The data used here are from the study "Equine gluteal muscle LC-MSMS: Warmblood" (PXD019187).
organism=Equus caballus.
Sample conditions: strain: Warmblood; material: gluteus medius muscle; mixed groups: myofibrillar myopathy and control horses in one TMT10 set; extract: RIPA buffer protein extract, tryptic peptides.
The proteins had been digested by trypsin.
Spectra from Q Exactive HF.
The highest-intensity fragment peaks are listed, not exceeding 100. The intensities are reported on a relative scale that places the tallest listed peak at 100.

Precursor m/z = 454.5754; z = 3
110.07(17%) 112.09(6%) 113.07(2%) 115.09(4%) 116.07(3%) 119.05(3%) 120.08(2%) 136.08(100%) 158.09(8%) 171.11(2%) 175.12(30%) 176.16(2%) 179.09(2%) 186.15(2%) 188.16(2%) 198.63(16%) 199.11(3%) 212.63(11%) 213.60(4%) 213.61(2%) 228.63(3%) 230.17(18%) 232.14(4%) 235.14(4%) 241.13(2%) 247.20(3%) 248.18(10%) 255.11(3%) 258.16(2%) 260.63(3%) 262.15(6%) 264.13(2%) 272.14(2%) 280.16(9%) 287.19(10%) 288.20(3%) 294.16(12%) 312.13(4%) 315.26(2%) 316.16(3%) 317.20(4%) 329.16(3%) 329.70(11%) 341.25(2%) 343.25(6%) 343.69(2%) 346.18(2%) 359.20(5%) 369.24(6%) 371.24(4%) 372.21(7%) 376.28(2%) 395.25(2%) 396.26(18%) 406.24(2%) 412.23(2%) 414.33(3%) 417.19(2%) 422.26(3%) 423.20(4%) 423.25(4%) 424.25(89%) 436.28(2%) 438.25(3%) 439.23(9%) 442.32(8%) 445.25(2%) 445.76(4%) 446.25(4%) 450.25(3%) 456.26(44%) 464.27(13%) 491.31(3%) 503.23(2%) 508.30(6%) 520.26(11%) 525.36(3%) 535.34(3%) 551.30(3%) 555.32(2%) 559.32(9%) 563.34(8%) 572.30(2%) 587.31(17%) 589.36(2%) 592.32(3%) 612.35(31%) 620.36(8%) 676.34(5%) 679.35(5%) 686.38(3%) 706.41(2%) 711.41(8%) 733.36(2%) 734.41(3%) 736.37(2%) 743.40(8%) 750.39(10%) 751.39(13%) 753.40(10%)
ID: (+229.16)-GHYVGVPTM(+15.99)R (prob. 99%)
PTMs: a TMT 6/10/11-plex tag on the N-terminus and oxidation on M9
Molecular formula: C57[13C]4H97N16[15N]O16S
Precursor mass error: -5.9 ppm
Cleavages seen: 8 of 9
Source protein: Nebulin (NEB, F6U1P4)
Neutral mass: 1360.704 Da
Stretches of unproven order: T8-M9
Matched peaks: 136.08 -> Imm-Y, 424.25 -> b2, 456.26 -> y4-CH4SO, 612.35 -> y6-CH4SO, 175.12 -> y1, 396.26 -> a2, 230.17 -> intact tag, 587.31 -> b3, 110.07 -> Imm-H, 294.16 -> b3++, 520.26 -> y4, 212.63 -> b2++, 287.19 -> b1, 559.32 -> a3, 158.09 -> y1-NH3, 711.41 -> y7-CH4SO, 743.40 -> b5, 372.21 -> b5++, 112.09 -> Imm-R-NH3, 676.34 -> y6, 359.20 -> y3-CH4SO, 423.20 -> y3, 228.63 -> y4-CH4SO++, 686.38 -> b4, 260.63 -> y4++, 199.11 -> int(PT), 555.32 -> y5-CH4SO, 171.11 -> int(PT-CO), 343.69 -> b4++, 258.16 -> y2-CH4SO, 406.24 -> b2-H2O, 503.23 -> y4-NH3